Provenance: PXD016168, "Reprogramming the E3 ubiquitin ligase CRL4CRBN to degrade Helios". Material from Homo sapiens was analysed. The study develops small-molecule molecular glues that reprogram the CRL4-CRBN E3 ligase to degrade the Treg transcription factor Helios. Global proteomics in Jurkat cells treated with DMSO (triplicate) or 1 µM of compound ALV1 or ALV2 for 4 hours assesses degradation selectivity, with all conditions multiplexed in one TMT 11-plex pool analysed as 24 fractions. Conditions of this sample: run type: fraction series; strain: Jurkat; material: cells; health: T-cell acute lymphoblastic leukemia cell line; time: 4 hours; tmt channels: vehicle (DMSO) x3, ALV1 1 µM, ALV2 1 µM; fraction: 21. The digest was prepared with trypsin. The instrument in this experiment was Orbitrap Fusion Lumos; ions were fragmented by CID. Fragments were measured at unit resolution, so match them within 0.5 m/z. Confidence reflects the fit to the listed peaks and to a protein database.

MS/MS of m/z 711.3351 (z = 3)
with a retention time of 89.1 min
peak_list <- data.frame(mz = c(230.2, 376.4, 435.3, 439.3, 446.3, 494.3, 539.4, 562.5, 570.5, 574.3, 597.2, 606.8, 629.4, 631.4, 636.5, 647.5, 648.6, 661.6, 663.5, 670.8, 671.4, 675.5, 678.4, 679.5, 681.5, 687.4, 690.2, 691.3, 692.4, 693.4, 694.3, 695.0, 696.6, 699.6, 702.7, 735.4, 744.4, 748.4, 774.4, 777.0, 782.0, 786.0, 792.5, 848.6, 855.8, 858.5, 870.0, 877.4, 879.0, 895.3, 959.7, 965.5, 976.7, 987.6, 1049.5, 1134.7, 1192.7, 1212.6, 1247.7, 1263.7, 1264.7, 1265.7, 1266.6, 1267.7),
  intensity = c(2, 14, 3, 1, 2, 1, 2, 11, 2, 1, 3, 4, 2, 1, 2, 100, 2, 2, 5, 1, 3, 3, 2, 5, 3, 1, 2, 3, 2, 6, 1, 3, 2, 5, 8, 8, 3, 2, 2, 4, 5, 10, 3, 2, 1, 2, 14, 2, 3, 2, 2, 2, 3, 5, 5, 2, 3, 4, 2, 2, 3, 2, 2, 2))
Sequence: (tmt)-EEEMEGDYQETWK(tmt), fairly high, 90%
Molecular formula: C87[13C]8H140N18[15N]2O33S | Calculated mass: 2130.9821 Da | Bonds covered: 6 of 12 | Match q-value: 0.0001 | Neutral mass: 2130.983 Da | Order taken from the database: E1-D7
Peak labels: 376.4 [y1], 562.5 [y2], 606.8 [b8^2], 663.5 [y3], 735.4 [b10^2], 777.0 [b11-18^2], 786.0 [b11^2], 792.5 [y4], 870.0 [b12-18^2], 1049.5 [b7], 1212.6 [b8]